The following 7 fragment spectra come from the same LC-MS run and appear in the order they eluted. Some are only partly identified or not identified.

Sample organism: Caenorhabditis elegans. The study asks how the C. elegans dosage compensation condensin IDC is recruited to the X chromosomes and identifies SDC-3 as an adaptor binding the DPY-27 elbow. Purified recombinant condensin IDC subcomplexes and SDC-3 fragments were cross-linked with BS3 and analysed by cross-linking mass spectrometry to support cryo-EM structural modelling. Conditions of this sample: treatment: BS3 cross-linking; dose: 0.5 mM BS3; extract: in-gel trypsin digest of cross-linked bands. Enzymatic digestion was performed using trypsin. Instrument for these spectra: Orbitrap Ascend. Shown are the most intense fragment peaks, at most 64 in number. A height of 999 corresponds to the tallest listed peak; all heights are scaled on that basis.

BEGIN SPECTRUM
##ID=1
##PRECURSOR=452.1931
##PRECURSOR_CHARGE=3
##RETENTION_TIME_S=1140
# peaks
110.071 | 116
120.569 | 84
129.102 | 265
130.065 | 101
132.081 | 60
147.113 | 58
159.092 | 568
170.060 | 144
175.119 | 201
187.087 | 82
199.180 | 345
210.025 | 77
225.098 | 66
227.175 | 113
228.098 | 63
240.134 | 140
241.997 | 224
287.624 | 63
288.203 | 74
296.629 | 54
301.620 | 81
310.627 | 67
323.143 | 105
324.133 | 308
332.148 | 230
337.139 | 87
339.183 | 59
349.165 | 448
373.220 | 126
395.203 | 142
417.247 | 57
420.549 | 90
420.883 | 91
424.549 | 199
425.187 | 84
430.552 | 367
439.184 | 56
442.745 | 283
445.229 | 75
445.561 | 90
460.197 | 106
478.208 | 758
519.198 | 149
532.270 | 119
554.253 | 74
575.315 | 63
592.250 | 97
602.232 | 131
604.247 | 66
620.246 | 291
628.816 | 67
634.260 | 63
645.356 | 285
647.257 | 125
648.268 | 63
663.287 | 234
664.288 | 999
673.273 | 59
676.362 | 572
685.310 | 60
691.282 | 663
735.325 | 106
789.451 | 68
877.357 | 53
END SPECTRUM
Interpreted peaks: 175.119 y(1) +R; 349.165 y(2) +C[Propionamide]; 478.208 y(3) +E; 664.288 y(4) +W; 735.325 y(5) +A; 554.253 y(8)++ +RDT; 519.198 b(4); 620.246 b(5) +T; 310.627 b(5)++; 691.282 b(6) +A; 877.357 b(7) +W; 439.184 b(7)++; 460.197 y(3)-H2O; 647.257 y(4)-NH3; 324.133 y(4)-NH3++; 602.232 b(5)-H2O; 301.620 b(5)-H2O++; 673.273 b(6)-H2O; 337.139 b(6)-H2O++; 592.250 a(5); 663.287 a(6); 159.092 imm(W)
Call: SC[Carbamidomethyl]RDTAWEC[Propionamide]R
Chance of being right: 90%
Modified residues: carbamidomethylation on C2 and propionamide on C9
Formula: C53H83N19O19S2
Share of listed intensity explained: 50%
Source protein: Condensin complex subunit capg-1 (capg-1, G5EFJ4)

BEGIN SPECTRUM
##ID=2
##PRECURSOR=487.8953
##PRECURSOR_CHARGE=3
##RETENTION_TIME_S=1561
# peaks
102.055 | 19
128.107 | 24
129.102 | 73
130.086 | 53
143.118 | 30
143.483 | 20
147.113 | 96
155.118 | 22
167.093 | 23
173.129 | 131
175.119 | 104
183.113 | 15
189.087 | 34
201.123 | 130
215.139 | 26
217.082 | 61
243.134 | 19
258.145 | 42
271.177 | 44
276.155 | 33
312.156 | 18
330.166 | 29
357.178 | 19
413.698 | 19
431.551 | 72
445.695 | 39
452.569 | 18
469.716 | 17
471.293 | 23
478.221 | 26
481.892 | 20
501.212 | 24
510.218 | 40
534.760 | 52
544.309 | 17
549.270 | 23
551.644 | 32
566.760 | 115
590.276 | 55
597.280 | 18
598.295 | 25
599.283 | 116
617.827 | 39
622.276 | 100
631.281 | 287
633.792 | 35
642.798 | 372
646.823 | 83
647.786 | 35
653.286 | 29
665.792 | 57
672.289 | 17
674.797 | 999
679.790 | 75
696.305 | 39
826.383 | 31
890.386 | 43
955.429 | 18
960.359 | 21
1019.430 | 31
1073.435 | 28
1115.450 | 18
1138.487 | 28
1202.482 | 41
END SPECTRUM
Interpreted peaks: 147.113 y(1) +K; 276.155 y(2) +E; 549.270 y(4) +C[Carbamidomethyl]L; 696.305 y(5) +M[Oxidation]; 890.386 y(6) +H[Carbamidomethyl]; 445.695 y(6)++; 1019.430 y(7) +E; 510.218 y(7)++; 566.760 y(8)++ +L; 631.281 y(9)++ +E; 674.797 y(10)++ +S; 201.123 b(2) +LS; 330.166 b(3) +E; 1073.435 b(8); 129.102 y(1)-H2O; 130.086 y(1)-NH3; 258.145 y(2)-H2O; 826.383 y(6)-CH4SO; 413.698 y(6)-CH4SO++; 955.429 y(7)-CH4SO; 478.221 y(7)-CH4SO++; 501.212 y(7)-H2O++; 534.760 y(8)-CH4SO++; 599.283 y(9)-CH4SO++; 622.276 y(9)-H2O++; 642.798 y(10)-CH4SO++; 665.792 y(10)-H2O++; 183.113 b(2)-H2O; 312.156 b(3)-H2O; 173.129 a(2); 481.892 precursor-H2O+++; 189.087 internal-SE-CO; 215.139 internal-EL-CO; 217.082 internal-SE; 243.134 internal-EL; 102.055 imm(E)
Call: LSELEH[Carbamidomethyl]M[Oxidation]C[Carbamidomethyl]LEK
Chance of being right: 90%
Modified residues: carbamidomethylation on H6, oxidation on M7 and carbamidomethylation on C8
Formula: C60H100N16O22S2
Share of listed intensity explained: 77%
Source protein: Chromosome condensation protein dpy-27 (dpy-27, P48996)

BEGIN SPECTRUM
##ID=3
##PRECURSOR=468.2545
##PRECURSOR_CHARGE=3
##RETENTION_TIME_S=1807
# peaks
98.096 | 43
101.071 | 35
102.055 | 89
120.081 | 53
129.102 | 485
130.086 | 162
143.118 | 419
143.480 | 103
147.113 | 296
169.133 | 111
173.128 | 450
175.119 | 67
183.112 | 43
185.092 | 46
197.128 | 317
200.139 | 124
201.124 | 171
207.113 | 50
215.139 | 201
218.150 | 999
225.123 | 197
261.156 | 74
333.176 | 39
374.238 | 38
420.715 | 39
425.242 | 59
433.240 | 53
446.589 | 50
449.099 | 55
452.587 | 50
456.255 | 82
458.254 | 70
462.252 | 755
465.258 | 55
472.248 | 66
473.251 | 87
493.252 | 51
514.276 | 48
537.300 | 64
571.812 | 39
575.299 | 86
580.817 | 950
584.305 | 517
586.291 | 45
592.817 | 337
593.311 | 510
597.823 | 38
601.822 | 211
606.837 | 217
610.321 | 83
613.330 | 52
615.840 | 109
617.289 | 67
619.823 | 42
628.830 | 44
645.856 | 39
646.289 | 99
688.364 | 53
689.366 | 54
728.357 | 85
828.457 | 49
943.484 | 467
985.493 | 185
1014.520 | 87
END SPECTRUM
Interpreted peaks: 147.113 y(1) +K; 218.150 y(2) +A; 333.176 y(3) +D; 473.251 y(8)++; 537.300 y(9)++ +K; 580.817 y(10)++ +S; 425.242 y(11)+++ +L; 458.254 b(4); 593.311 b(10)++; 628.830 b(11)++ +A; 129.102 y(1)-H2O; 130.086 y(1)-NH3; 200.139 y(2)-H2O; 201.124 y(2)-NH3; 571.812 y(10)-H2O++; 225.123 b(2)-H2O; 420.715 b(7)-H2O++; 584.305 b(10)-H2O++; 619.823 b(11)-H2O++; 102.055 a(1); 215.139 a(2); 462.252 precursor-H2O+++
Call: [Acetyl]-SLSKDREVLDAK
Chance of being right: 85%
Modified residues: acetylation on the N-terminus
Formula: C59H103N17O22
Share of listed intensity explained: 56%
Source protein: Mitotic chromosome and X-chromosome-associated protein mix-1 (mix-1, Q09591)

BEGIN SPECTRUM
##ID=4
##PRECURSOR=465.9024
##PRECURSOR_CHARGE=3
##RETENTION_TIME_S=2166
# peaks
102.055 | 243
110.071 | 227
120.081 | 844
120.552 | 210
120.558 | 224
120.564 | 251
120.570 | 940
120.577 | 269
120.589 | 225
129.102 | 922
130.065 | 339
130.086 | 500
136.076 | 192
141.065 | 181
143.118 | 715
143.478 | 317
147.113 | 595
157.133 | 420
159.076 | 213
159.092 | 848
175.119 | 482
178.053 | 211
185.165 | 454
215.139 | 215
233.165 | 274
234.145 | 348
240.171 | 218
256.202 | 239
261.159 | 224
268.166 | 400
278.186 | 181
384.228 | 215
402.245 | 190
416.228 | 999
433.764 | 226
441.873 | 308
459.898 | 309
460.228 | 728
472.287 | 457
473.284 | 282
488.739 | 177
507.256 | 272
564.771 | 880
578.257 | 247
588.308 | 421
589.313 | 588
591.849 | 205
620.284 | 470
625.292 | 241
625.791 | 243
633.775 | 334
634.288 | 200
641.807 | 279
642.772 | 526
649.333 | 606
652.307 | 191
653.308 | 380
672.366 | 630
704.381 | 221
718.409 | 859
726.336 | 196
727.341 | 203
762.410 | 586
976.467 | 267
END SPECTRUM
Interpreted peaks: 147.113 y(1) +K; 234.145 y(2) +S; 507.256 y(7)++; 564.771 y(8)++ +D; 268.166 b(2) +[Delta:H(2)C(2)]-LQ; 976.467 b(7); 488.739 b(7)++; 625.292 b(9)++ +WS; 129.102 y(1)-H2O; 130.086 y(1)-NH3; 620.284 y(9)-NH3++; 240.171 a(2); 459.898 precursor-H2O+++; 460.228 precursor-NH3+++; 110.071 imm(H); 159.092 imm(W); 625.791 b(9)++ isotope
Call: [Delta:H(2)C(2)]-LQDNWRHWSK
Chance of being right: 70%

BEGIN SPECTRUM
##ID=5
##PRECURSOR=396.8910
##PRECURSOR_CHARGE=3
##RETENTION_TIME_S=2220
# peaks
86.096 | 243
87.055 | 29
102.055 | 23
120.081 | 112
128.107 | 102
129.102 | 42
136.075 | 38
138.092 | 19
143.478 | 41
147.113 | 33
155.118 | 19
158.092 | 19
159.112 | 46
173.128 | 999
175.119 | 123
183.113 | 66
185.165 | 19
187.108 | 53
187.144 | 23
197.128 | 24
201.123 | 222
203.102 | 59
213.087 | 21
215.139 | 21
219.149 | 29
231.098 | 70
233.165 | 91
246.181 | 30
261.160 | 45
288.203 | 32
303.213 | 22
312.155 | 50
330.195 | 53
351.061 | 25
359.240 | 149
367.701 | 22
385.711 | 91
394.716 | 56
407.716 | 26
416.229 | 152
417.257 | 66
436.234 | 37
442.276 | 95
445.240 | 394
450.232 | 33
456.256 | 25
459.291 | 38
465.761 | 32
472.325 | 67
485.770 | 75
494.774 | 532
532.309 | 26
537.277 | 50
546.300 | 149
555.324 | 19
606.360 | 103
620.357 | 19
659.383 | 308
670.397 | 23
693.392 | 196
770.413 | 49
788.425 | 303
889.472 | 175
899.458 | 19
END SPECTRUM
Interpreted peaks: 175.119 y(1) +R; 303.213 y(2) +K; 417.257 y(3) +N; 546.300 y(4) +E; 659.383 y(5) +L; 330.195 y(5)++; 788.425 y(6) +E; 394.716 y(6)++; 889.472 y(7) +T; 445.240 y(7)++; 494.774 y(8)++ +V; 201.123 b(2) +SI; 158.092 y(1)-NH3; 770.413 y(6)-H2O; 385.711 y(6)-H2O++; 436.234 y(7)-H2O++; 485.770 y(8)-H2O++; 183.113 b(2)-H2O; 173.128 a(2); 203.102 internal-TE-CO; 213.087 internal-TE-H2O; 231.098 internal-TE; 86.096 imm(L/I); 87.055 imm(N); 102.055 imm(E)
Call: SIVTELENKR
Chance of being right: 99%
Modified residues: none
Formula: C50H89N15O18
Share of listed intensity explained: 68%
Source protein: Chromosome condensation protein dpy-27 (dpy-27, P48996)

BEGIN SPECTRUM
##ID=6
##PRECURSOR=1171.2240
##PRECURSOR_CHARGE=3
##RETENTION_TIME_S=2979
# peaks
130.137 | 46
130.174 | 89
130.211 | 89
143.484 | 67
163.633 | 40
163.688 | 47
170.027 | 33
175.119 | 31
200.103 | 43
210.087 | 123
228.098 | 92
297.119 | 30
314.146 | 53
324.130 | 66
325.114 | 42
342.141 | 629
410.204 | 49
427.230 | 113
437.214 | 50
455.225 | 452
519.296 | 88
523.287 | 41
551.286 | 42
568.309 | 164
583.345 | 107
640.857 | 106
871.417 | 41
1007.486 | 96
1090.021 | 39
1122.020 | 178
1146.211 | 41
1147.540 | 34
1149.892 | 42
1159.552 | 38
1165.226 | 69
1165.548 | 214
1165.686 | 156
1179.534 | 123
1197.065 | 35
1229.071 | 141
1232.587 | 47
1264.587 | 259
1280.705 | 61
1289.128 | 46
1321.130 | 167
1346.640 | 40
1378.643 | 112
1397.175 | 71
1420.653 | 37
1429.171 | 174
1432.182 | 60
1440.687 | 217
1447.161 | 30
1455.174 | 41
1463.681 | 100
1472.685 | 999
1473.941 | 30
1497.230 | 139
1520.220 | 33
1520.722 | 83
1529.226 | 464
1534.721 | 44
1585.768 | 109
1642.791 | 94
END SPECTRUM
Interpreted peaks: 175.119 y(1) +R; 519.296 y(10)++; 1165.686 y(11) +K; 583.345 y(11)++; 1280.705 y(12) +D; 640.857 y(12)++; 1007.486 y(18)++; 1122.020 y(20)++ +ND; 1179.534 y(21)++ +D; 1229.071 y(22)++ +V; 1264.587 y(23)++ +A; 1321.130 y(24)++ +I; 1378.643 y(25)++ +D; 1429.171 y(26)++ +T; 1472.685 y(27)++ +S; 1529.226 y(28)++ +I; 1585.768 y(29)++ +L; 1642.791 y(30)++ +N; 228.098 b(2) +[Acetyl]-NA; 342.141 b(3) +N; 455.225 b(4) +L; 568.309 b(5) +I; 871.417 b(8) +STD; 1090.021 y(20)-CH4SO++; 1147.540 y(21)-CH4SO++; 1197.065 y(22)-CH4SO++; 1232.587 y(23)-CH4SO++; 1289.128 y(24)-CH4SO++; 1346.640 y(25)-CH4SO++; 1397.175 y(26)-CH4SO++; 1420.653 y(26)-NH3++; 1440.687 y(27)-CH4SO++; 1463.681 y(27)-H2O++; 1497.230 y(28)-CH4SO++; 1520.220 y(28)-H2O++; 1520.722 y(28)-NH3++; 210.087 b(2)-H2O; 324.130 b(3)-H2O; 325.114 b(3)-NH3; 437.214 b(4)-H2O; 551.286 b(5)-NH3; 200.103 a(2); 314.146 a(3); 427.230 a(4); 1149.892 precursor-CH4SO+++; 1165.226 precursor-H2O+++; 1165.548 precursor-NH3+++
Call: [Acetyl]-NANLISTDIAVDNDVNM[Oxidation]EEDDKPGPSRPATVR
Chance of being right: 85%
Modified residues: acetylation on the N-terminus and oxidation on M17
Formula: C144H235N43O57S
Share of listed intensity explained: 89%
Source protein: Condensin complex subunit capg-1 (capg-1, G5EFJ4)

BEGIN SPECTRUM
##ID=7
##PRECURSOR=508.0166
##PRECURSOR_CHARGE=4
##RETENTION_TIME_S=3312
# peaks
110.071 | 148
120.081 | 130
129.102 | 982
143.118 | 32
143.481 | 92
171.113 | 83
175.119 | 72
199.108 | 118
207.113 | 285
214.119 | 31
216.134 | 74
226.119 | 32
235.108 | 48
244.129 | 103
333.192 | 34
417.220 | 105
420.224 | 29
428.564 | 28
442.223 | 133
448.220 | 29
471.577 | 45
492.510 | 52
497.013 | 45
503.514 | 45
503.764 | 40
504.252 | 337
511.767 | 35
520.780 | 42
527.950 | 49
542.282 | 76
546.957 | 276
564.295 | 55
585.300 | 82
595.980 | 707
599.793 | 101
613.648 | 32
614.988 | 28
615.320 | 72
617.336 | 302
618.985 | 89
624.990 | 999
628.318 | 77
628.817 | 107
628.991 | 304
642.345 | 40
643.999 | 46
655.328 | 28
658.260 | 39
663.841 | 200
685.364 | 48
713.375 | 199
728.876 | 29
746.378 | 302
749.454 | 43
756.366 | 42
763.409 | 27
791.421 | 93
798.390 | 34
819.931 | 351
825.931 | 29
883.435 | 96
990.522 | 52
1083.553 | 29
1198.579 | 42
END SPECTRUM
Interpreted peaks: 175.119 y(1) +R; 417.220 y(4) +GGQ; 504.252 y(5) +S; 617.336 y(6) +L; 746.378 y(7) +E; 883.435 y(8) +H; 442.223 y(8)++; 1083.553 y(10) +SL; 542.282 y(10)++; 1198.579 y(11) +D; 599.793 y(11)++; 663.841 y(12)++ +K; 713.375 y(13)++ +V; 791.421 y(15)++ +GV; 527.950 y(15)+++; 819.931 y(16)++ +G; 546.957 y(16)+++; 595.980 y(17)+++ +F; 624.990 y(18)+++ +S; 244.129 b(2) +[Carbamidomethyl]-VS; 448.220 b(4) +FG; 642.345 b(12)++; 428.564 b(12)+++; 471.577 b(13)+++ +E; 763.409 b(14)++ +L; 618.985 b(18)+++; 655.328 y(12)-NH3++; 226.119 b(2)-H2O; 685.364 b(7)-H2O; 129.102 a(1); 216.134 a(2); 420.224 a(4); 503.514 precursor-H2O++++; 503.764 precursor-NH3++++; 207.113 internal-SF-CO; 214.119 internal-GGV; 235.108 internal-SF; 110.071 imm(H); 120.081 imm(F)
Call: [Carbamidomethyl]-VSFGGVVKDSLHELSGGQR
Chance of being right: 60%